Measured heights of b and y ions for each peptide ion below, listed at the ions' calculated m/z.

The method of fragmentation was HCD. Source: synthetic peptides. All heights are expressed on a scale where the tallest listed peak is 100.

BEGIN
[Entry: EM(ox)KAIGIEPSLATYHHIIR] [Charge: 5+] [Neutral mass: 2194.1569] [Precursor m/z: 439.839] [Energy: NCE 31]
m/z (Th);abundance;label
175.119;32;y1
269.677;21;y4 2+
277.085;3;b2
280.161;5;y6 3+
288.203;21;y2
313.843;1;y7 3+
337.523;3;y8 3+
338.206;68;y5 2+
380.207;4;b7 2+
401.287;36;y3
404.228;1;y10 3+
419.738;32;y6 2+
436.579;5;y11 3+
444.728;8;b8 2+
470.262;53;y7 2+
476.217;5;b4
493.255;4;b9 2+
505.780;85;y8 2+
536.771;1;b10 2+
538.346;100;y4
562.322;22;y9 2+
589.301;4;b5
605.838;12;y10 2+
640.367;1;y17 3+
646.323;5;b6
654.365;6;y11 2+
675.405;47;y5
759.407;6;b7
838.468;17;y6
888.450;9;b8
939.516;12;y7
1010.553;8;y8
END

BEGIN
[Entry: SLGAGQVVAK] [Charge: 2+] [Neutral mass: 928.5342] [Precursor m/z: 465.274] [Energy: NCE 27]
m/z (Th);abundance;label
147.113;2;y1
201.123;30;b2
218.150;4;y2
258.145;11;b3
301.187;2;y6 2+
317.218;5;y3
329.182;2;b4
336.706;1;y7 2+
365.216;1;y8 2+
386.203;1;b5
416.287;3;y4
421.758;4;y9 2+
514.262;1;b6
544.345;1;y5
601.367;17;y6
613.330;1;b7
672.404;8;y7
712.399;1;b8
729.425;100;y8
783.436;1;b9
842.509;1;y9
END

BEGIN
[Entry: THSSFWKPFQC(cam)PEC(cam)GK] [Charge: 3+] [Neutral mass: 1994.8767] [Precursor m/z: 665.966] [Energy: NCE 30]
m/z (Th);abundance;label
147.113;11;y1
204.134;10;y2
239.114;100;b2
326.146;14;b3
364.165;14;y3
560.246;10;b5
561.739;32;y9 2+
590.260;35;y5
625.786;12;y10 2+
703.819;4;b11 2+
718.826;5;y11 2+
746.326;14;b6
750.291;21;y6
792.360;10;y12 2+
835.876;17;y13 2+
874.421;4;b7
878.349;10;y7
879.392;100;y14 2+
1025.418;9;y8
1122.471;83;y9
1250.566;4;y10
END

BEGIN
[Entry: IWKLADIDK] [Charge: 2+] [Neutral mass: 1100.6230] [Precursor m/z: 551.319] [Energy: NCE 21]
m/z (Th);abundance;label
147.113;10;y1
262.140;5;y2
300.171;67;b2
375.224;25;y3
401.737;16;y7 2+
428.266;9;b3
490.251;8;y4
494.777;43;y8 2+
541.350;12;b4
561.288;20;y5
612.387;4;b5
674.372;50;y6
727.414;22;b6
802.467;100;y7
840.498;3;b7
955.525;11;b8
988.546;8;y8
END